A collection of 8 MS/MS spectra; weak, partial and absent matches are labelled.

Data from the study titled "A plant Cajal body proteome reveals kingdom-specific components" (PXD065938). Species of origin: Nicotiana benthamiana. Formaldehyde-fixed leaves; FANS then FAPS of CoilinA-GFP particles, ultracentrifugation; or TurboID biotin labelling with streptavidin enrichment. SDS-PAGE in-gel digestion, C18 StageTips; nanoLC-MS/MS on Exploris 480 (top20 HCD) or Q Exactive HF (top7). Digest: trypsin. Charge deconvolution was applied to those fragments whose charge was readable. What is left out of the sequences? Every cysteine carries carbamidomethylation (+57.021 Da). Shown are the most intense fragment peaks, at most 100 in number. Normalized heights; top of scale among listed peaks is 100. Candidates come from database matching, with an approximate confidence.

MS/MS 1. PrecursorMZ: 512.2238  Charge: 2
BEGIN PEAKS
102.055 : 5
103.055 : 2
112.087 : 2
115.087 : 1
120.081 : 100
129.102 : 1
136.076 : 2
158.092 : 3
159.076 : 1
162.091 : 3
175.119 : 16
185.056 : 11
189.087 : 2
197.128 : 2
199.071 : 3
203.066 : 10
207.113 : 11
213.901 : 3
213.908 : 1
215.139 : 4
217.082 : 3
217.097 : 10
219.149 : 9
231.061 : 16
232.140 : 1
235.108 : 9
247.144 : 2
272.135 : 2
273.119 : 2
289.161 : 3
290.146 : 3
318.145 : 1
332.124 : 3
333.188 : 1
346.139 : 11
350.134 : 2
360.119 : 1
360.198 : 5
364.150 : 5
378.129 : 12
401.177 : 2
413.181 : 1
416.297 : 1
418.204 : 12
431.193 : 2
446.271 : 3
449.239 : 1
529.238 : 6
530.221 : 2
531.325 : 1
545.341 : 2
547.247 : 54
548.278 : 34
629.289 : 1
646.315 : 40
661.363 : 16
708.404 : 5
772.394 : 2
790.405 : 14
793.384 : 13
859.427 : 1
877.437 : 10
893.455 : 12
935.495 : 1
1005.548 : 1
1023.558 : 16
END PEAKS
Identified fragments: 175.12 (y1 +R), 290.15 (y2 +D), 418.20 (y3 +Q), 547.25 (y4 +E), 646.32 (y5 +V), 793.38 (y6 +F), 231.06 (b2 +DD), 378.13 (b3 +F), 158.09 (y1-NH3), 272.14 (y2-H2O), 273.12 (y2-NH3), 401.18 (y3-NH3), 529.24 (y4-H2O), 530.22 (y4-NH3), 629.29 (y5-NH3), 360.12 (b3-H2O), 203.07 (a2), 350.13 (a3), 219.15 (int. FV-CO), 247.14 (int. FV), 102.06 (imm. E), 112.09 (imm. R-NH3), 120.08 (imm. F)
Candidate: DDFVEQDR, probability 99%

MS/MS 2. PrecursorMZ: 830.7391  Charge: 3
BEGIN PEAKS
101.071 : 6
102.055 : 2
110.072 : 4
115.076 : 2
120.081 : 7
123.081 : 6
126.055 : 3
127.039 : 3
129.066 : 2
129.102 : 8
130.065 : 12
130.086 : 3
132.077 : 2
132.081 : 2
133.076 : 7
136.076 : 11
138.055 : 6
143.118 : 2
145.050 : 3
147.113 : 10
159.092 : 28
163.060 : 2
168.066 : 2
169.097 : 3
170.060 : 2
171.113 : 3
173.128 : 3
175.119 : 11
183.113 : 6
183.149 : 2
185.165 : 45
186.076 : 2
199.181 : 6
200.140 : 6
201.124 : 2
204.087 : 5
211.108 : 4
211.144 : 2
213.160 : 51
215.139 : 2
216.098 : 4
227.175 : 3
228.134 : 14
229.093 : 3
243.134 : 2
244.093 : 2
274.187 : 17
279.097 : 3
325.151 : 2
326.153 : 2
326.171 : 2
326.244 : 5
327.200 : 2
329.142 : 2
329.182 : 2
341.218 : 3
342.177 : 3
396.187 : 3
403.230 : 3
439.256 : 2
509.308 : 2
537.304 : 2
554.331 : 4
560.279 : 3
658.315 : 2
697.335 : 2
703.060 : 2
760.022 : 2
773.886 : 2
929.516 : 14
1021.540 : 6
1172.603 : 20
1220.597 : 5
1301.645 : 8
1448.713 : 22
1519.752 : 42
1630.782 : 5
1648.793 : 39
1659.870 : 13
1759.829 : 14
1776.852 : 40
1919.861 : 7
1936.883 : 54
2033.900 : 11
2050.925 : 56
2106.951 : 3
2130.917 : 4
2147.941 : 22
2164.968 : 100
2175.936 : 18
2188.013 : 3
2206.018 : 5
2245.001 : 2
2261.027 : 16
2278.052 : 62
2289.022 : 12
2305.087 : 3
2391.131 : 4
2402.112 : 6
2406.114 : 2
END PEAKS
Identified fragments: 175.12 (y1 +R), 274.19 (y2 +V), 403.23 (y3 +E), 929.52 (y7), 1172.60 (y10 +GAD), 1301.65 (y11 +E), 1448.71 (y12 +F), 1519.75 (y13 +A), 1648.79 (y14 +E), 1776.85 (y15 +Q), 1936.88 (y16 +C), 2050.93 (y17 +N), 2164.97 (y18 +N), 2278.05 (y19 +L), 760.02 (y19³⁺), 2391.13 (y20 +L), 213.16 (b2 +VL), 326.24 (b3 +L), 554.33 (b5 +NN), 1630.78 (y14-H2O), 1759.83 (y15-NH3), 1919.86 (y16-NH3), 2033.90 (y17-NH3), 2147.94 (y18-NH3), 2261.03 (y19-NH3), 537.30 (b5-NH3), 697.34 (b6-NH3), 185.17 (a2), 129.07 (int. GA), 199.18 (int. LL-CO), 200.14 (int. LN-CO), 216.10 (int. DQ-CO), 227.18 (int. LL), 228.13 (int. LN), 229.09 (int. NN), 244.09 (int. DQ), 341.22 (int. LLN), 342.18 (int. LNN), 101.07 (imm. Q), 102.06 (imm. E), 120.08 (imm. F)
Candidate: VLLNNCQEAFEGADQLREEVR, probability 99%

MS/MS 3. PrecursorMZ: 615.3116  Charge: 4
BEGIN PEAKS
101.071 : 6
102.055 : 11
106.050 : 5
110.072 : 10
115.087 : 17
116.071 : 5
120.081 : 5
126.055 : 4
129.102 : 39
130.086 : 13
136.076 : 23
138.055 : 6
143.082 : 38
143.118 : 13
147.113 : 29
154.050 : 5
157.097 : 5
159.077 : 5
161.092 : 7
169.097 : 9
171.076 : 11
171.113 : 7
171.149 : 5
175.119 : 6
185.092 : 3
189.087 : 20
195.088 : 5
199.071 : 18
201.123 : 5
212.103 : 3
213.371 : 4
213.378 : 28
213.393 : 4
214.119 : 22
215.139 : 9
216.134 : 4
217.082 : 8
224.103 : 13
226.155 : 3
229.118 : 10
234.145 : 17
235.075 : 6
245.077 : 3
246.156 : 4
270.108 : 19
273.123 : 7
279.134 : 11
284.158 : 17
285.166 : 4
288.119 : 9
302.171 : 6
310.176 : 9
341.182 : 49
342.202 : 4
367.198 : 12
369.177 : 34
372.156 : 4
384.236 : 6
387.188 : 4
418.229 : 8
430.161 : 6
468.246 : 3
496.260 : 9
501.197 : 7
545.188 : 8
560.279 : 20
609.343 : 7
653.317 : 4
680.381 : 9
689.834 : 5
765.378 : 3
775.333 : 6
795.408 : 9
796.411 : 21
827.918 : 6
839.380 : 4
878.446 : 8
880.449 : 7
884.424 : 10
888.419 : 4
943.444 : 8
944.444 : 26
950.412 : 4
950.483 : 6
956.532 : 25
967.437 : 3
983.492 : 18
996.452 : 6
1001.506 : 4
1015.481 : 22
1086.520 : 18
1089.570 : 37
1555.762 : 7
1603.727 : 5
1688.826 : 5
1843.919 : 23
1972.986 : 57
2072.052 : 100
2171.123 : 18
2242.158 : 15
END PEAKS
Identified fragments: 147.11 (y1 +K), 234.15 (y2 +S), 161.09 (y3²⁺ +S), 418.23 (y4 +P), 765.38 (y7 +PSY), 1089.57 (y10 +APR), 689.83 (y13²⁺ +SSD), 1688.83 (y16 +PNV), 1972.99 (y18 +QR), 2072.05 (y19 +V), 2171.12 (y20 +V), 2242.16 (y21 +A), 217.08 (b2 +ES), 288.12 (b3 +A), 387.19 (b4 +V), 129.10 (y1-H2O), 130.09 (y1-NH3), 216.13 (y2-H2O), 1001.51 (y9-NH3), 199.07 (b2-H2O), 270.11 (b3-H2O), 369.18 (b4-H2O), 468.25 (b5-H2O), 102.06 (a1), 189.09 (a2), 384.24 (int. VQR), 496.26 (int. QRPN), 101.07 (imm. Q), 136.08 (imm. Y)
Candidate: ESAVVQRPNVSSDAPRPSYPSSK, probability 99%

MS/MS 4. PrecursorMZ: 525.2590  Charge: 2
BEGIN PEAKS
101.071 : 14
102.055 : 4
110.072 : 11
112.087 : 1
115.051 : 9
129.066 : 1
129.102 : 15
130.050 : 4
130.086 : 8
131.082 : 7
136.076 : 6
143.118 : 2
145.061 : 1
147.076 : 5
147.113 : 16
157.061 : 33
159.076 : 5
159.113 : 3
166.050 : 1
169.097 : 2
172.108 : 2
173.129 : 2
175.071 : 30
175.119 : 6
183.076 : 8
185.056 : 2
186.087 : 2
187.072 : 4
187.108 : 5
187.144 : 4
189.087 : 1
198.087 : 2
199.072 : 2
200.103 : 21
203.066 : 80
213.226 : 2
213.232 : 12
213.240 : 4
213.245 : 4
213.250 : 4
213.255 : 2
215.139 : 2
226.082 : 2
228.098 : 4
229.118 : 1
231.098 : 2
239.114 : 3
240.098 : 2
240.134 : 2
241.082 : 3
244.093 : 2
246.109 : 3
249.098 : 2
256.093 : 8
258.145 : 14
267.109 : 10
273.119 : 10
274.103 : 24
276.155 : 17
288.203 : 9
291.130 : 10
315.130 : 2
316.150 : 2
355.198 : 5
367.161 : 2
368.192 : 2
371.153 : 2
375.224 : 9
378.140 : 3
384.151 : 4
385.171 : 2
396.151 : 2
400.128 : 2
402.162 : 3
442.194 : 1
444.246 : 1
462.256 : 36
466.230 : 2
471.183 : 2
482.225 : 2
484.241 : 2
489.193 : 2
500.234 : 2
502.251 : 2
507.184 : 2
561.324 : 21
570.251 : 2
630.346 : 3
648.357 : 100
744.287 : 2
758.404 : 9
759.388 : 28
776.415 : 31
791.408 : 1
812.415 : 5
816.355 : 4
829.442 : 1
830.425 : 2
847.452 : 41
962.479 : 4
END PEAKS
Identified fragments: 147.11 (y1 +K), 276.16 (y2 +E), 375.22 (y3 +V), 462.26 (y4 +S), 561.32 (y5 +V), 648.36 (y6 +S), 776.42 (y7 +Q), 847.45 (y8 +A), 962.48 (y9 +D), 203.07 (b2 +SD), 274.10 (b3 +A), 402.16 (b4 +Q), 489.19 (b5 +S), 129.10 (y1-H2O), 130.09 (y1-NH3), 258.15 (y2-H2O), 444.25 (y4-H2O), 630.35 (y6-H2O), 758.40 (y7-H2O), 759.39 (y7-NH3), 829.44 (y8-H2O), 830.43 (y8-NH3), 185.06 (b2-H2O), 256.09 (b3-H2O), 384.15 (b4-H2O), 471.18 (b5-H2O), 570.25 (b6-H2O), 175.07 (a2), 246.11 (a3), 159.08 (int. DA-CO), 159.11 (int. SV-CO), 169.10 (int. SV-H2O), 172.11 (int. AQ-CO), 187.07 (int. DA), 187.11 (int. SV), 200.10 (int. AQ), 229.12 (int. VE), 315.13 (int. DAQ), 316.15 (int. SVE), 101.07 (imm. Q), 102.06 (imm. E)
Candidate: SDAQSVSVEK, probability 99%

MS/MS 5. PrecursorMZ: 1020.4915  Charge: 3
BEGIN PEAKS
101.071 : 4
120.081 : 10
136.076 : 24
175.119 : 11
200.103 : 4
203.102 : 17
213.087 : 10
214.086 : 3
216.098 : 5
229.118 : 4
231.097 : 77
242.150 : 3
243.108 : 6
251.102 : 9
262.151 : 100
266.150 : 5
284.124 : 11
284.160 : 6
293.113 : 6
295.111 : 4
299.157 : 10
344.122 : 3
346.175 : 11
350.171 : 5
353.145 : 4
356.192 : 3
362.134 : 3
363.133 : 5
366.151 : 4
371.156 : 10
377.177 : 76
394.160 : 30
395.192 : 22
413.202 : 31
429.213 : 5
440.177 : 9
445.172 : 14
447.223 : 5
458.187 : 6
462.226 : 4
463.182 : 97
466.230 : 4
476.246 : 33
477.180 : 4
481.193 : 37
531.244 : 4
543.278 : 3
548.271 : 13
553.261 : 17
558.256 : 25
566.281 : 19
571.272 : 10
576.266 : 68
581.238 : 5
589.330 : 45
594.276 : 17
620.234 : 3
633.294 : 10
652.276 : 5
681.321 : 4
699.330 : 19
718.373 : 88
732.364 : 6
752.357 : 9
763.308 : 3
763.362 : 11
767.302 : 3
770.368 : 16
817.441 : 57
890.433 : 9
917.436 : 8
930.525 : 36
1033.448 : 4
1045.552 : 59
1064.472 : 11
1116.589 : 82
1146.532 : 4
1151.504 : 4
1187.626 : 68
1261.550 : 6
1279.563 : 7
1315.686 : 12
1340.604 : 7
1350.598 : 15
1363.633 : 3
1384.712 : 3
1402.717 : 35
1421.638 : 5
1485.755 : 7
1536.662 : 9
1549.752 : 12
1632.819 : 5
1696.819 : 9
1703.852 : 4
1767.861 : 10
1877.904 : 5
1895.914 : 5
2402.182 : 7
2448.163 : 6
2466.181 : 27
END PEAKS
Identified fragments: 175.12 (y1 +R), 262.15 (y2 +S), 377.18 (y3 +D), 476.25 (y4 +V), 589.33 (y5 +L), 718.37 (y6 +E), 817.44 (y7 +V), 930.53 (y8 +L), 1045.55 (y9 +D), 1116.59 (y10 +A), 1187.63 (y11 +A), 1315.69 (y12 +Q), 1402.72 (y13 +S), 1549.75 (y14 +M[Oxidation]), 1696.82 (y15 +F), 1767.86 (y16 +A), 1895.91 (y17 +Q), 2466.18 (y23), 231.10 (b2 +TE), 394.16 (b3 +Y), 481.19 (b4 +S), 594.28 (b5 +I), 1363.63 (b13), 1384.71 (y13-H2O), 1485.76 (y14-CH4SO), 1632.82 (y15-CH4SO), 1703.85 (y16-CH4SO), 1877.90 (y17-H2O), 2402.18 (y23-CH4SO), 2448.16 (y23-H2O), 213.09 (b2-H2O), 463.18 (b4-H2O), 576.27 (b5-H2O), 1033.45 (b10-H2O), 1146.53 (b11-H2O), 203.10 (a2), 566.28 (a5), 200.10 (int. QA), 216.10 (int. SQ), 229.12 (int. DL), 242.15 (int. IQ), 251.10 (int. YS), 284.12 (int. PDA), 293.11 (int. EY), 295.11 (int. FM[Oxidation]), 363.13 (int. M[Oxidation]SQ), 366.15 (int. AFM[Oxidation]), 371.16 (int. PDAS), 413.20 (int. SIPD), 458.19 (int. PDASS), 571.27 (int. PDASSI), 101.07 (imm. Q), 120.08 (imm. F), 136.08 (imm. Y)
Candidate: TEYSIPDASSIQAFM[Oxidation]SQAADLVELVDSR, probability 99%

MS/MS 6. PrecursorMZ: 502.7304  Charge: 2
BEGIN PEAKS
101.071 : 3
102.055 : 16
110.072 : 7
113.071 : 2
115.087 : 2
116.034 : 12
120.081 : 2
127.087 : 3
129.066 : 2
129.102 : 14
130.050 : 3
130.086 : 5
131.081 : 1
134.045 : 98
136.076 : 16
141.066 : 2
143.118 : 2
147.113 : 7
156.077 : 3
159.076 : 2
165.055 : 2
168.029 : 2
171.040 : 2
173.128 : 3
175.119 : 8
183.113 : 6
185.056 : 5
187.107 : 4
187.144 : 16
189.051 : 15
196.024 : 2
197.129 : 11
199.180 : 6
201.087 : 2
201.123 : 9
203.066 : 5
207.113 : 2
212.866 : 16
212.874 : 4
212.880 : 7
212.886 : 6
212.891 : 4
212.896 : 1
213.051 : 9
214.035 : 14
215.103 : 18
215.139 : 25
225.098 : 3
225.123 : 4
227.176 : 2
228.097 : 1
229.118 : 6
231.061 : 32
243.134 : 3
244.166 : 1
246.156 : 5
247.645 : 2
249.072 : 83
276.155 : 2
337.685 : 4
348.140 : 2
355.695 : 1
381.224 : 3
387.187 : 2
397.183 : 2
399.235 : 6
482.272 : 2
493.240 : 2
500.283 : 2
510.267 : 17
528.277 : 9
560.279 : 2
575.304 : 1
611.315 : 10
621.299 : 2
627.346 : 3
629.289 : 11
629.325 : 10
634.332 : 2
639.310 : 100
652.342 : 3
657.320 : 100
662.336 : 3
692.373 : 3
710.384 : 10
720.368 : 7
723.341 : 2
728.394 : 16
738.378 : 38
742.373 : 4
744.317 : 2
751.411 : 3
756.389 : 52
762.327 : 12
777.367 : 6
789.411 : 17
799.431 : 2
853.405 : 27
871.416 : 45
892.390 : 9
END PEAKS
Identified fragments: 134.05 (y1 +D), 249.07 (y2 +D), 348.14 (y3 +V), 762.33 (y6 +REE), 243.13 (b2 +EI), 399.24 (b3 +R), 528.28 (b4 +E), 657.32 (b5 +E), 756.39 (b6 +V), 871.42 (b7 +D), 116.03 (y1-H2O), 231.06 (y2-H2O), 744.32 (y6-H2O), 225.12 (b2-H2O), 381.22 (b3-H2O), 510.27 (b4-H2O), 639.31 (b5-H2O), 738.38 (b6-H2O), 853.41 (b7-H2O), 102.06 (a1), 215.14 (a2), 500.28 (a4), 629.33 (a5), 728.39 (a6), 187.11 (int. VD-CO), 201.12 (int. EV-CO), 215.10 (int. VD), 229.12 (int. EV)
Candidate: EIREEVDD, probability 90%

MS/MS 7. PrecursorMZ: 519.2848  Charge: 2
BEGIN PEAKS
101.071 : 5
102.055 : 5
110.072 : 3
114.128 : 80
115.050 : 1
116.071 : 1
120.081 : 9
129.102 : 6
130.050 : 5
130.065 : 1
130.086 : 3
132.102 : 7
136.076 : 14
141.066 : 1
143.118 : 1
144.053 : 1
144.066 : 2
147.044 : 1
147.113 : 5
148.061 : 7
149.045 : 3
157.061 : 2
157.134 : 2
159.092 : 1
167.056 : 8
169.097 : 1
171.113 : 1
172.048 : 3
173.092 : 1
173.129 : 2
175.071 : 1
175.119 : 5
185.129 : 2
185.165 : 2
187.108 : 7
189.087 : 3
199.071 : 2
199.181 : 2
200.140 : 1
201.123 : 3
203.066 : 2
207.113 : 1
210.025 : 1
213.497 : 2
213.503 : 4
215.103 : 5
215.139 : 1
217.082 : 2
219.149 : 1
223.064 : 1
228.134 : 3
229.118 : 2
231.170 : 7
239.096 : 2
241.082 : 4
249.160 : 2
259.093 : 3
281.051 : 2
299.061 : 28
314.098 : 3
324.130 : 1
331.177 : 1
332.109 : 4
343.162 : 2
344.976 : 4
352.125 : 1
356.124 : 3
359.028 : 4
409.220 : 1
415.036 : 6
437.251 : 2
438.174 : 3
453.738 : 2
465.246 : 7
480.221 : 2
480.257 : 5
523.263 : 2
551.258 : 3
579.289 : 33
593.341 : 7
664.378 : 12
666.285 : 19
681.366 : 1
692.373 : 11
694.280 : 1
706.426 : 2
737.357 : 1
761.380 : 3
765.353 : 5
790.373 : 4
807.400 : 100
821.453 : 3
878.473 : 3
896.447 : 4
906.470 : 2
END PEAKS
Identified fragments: no assignments
Candidate: not identified

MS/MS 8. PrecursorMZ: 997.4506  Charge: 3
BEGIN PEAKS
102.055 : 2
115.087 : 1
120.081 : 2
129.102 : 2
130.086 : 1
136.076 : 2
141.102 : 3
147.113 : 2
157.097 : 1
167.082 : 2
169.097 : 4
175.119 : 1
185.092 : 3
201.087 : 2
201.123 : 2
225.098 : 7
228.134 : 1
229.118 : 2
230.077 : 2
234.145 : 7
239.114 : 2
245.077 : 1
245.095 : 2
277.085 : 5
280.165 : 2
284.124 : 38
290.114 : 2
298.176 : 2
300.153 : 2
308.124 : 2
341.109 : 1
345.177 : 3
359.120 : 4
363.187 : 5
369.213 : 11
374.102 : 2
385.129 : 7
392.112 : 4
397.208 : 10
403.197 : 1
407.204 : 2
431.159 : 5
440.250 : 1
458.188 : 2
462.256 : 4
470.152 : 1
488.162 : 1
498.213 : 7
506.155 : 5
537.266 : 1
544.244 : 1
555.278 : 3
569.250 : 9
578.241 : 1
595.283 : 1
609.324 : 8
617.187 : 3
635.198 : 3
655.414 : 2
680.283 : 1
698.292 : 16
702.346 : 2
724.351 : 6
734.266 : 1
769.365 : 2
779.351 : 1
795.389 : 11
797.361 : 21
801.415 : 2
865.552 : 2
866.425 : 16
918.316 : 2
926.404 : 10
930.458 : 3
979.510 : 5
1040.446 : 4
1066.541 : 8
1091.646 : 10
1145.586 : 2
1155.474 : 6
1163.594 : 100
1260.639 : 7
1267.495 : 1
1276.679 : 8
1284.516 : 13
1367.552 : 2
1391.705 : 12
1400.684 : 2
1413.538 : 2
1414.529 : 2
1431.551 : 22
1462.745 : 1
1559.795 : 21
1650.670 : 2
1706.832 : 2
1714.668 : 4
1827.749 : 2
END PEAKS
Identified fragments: 147.11 (y1 +K), 234.15 (y2 +S), 363.19 (y3 +E), 462.26 (y4 +V), 609.32 (y5 +F), 724.35 (y6 +D), 795.39 (y7 +A), 866.43 (y8 +A), 979.51 (y9 +L), 1066.54 (y10 +S), 1163.59 (y11 +P), 1276.68 (y12 +L), 1391.71 (y13 +D), 1462.75 (y14 +A), 1559.80 (y15 +P), 1706.83 (y16 +M[Oxidation]), 225.10 (b2 +SH), 385.13 (b3 +C), 498.21 (b4 +I), 569.25 (b5 +A), 698.29 (b6 +E), 797.36 (b7 +V), 926.40 (b8 +E), 1040.45 (b9 +N), 1155.47 (b10 +D), 578.24 (b10²⁺), 1284.52 (b11 +E), 1431.55 (b12 +M[Oxidation]), 1714.67 (b15 +PAD), 1827.75 (b16 +L), 129.10 (y1-H2O), 130.09 (y1-NH3), 345.18 (y3-H2O), 1145.59 (y11-H2O), 680.28 (b6-H2O), 779.35 (b7-H2O), 1267.50 (b11-NH3), 1367.55 (b12-CH4SO), 1413.54 (b12-H2O), 1414.53 (b12-NH3), 1650.67 (b15-CH4SO), 769.37 (a7), 141.10 (int. PA-CO), 157.10 (int. PS-CO), 167.08 (int. PS-H2O), 169.10 (int. PA), 185.09 (int. PS), 201.09 (int. AE), 201.12 (int. SL), 229.12 (int. EV), 230.08 (int. ND), 245.08 (int. DE), 245.10 (int. M[Oxidation]P), 277.09 (int. EM[Oxidation]), 280.17 (int. LPS-H2O), 284.12 (int. PAD), 298.18 (int. LPS), 300.15 (int. AEV), 341.11 (int. END-H2O), 359.12 (int. END), 369.21 (int. PSLA), 374.10 (int. DEM[Oxidation]-H2O), 392.11 (int. DEM[Oxidation]), 397.21 (int. PADL), 431.16 (int. M[Oxidation]PAD), 440.25 (int. PSLAA), 458.19 (int. VEND), 488.16 (int. ENDE), 506.16 (int. NDEM[Oxidation]), 555.28 (int. PSLAAD), 102.06 (imm. E), 120.08 (imm. F)
Candidate: SHCIAEVENDEM[Oxidation]PADLPSLAADFVESK, probability 99%